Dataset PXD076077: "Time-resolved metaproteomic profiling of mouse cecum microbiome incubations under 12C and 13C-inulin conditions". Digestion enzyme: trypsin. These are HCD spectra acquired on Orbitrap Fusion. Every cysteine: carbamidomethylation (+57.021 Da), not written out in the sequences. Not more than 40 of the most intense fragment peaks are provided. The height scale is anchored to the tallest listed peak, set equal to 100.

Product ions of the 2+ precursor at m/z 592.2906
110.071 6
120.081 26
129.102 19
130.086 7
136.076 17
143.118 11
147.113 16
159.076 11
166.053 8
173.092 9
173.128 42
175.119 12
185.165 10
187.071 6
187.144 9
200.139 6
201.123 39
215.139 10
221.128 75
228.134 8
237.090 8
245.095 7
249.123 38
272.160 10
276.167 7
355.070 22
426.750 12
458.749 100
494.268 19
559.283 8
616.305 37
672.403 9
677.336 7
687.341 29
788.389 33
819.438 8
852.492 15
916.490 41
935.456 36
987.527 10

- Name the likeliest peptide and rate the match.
  TFFTAGGPETR
How sure: high

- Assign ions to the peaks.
  120.081,F immonium
175.119,y1
221.128,a2
249.123,b2
276.167,y2
559.283,y5
616.305,y6
687.341,y7
788.389,y8
935.456,y9